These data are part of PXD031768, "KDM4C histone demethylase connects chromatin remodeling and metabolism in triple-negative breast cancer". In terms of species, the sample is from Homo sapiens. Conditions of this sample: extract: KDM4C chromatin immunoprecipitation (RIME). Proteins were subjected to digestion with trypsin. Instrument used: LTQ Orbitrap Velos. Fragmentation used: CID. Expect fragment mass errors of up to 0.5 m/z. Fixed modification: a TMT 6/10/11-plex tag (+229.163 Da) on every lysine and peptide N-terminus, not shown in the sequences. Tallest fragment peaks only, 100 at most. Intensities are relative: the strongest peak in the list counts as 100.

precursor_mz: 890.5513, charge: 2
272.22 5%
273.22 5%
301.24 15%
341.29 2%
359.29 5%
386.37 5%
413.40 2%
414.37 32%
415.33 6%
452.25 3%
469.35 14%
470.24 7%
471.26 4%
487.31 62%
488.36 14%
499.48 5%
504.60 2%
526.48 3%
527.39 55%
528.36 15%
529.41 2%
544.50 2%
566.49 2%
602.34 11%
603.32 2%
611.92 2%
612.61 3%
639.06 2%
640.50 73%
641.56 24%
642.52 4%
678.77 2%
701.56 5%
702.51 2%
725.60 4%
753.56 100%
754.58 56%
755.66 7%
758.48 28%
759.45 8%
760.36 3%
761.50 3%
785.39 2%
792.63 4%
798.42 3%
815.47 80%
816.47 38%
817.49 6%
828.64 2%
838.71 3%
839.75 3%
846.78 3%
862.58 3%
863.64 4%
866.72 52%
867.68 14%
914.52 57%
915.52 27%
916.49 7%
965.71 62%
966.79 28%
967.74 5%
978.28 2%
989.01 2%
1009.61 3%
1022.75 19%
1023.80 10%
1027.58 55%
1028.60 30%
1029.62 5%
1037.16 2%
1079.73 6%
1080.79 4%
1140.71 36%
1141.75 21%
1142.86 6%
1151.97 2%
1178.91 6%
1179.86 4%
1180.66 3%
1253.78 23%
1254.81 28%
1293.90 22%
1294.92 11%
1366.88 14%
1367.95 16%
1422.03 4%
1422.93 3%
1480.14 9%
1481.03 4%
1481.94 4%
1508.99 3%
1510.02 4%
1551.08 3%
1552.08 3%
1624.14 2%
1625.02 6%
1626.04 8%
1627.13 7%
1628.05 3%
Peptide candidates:
  ALLLLLVGGVDQSPR (prob. 0.99)
Share of listed intensity explained: 85%
Cleavages seen: 13 of 14
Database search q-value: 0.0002
From protein: DNA replication licensing factor MCM7 (MCM7, P33993)
Taxon: Homo sapiens
Precursor neutral mass: 1779.088 Da
Assigned peaks: {"272.22": "y2", "273.22": "a1", "301.24": "b1", "341.29": "y3-H2O", "359.29": "y3", "386.37": "a2", "414.37": "b2", "415.33": "b2 M+1", "469.35": "y4-H2O", "487.31": "y4", "488.36": "y4 M+1", "499.48": "a3", "527.39": "b3", "528.36": "b3 M+1", "602.34": "y5", "603.32": "y5 M+1", "612.61": "a4", "640.50": "b4", "641.56": "b4 M+1", "725.60": "a5", "753.56": "b5", "754.58": "b5 M+1", "758.48": "y7", "759.45": "y7 M+1", "798.42": "y8-NH3", "815.47": "y8", "816.47": "y8 M+1", "838.71": "a6", "866.72": "b6", "867.68": "b6 M+1", "914.52": "y9", "915.52": "y9 M+1", "965.71": "b7", "966.79": "b7 M+1", "1009.61": "y10-H2O", "1022.75": "b8", "1023.80": "b8 M+1", "1027.58": "y10", "1028.60": "y10 M+1", "1079.73": "b9", "1080.79": "b9 M+1", "1140.71": "y11", "1141.75": "y11 M+1", "1178.91": "b10", "1179.86": "b10 M+1", "1253.78": "y12", "1293.90": "b11", "1294.92": "b11 M+1", "1366.88": "y13", "1422.03": "b12", "1422.93": "b12 M+1", "1480.14": "y14", "1508.99": "b13"}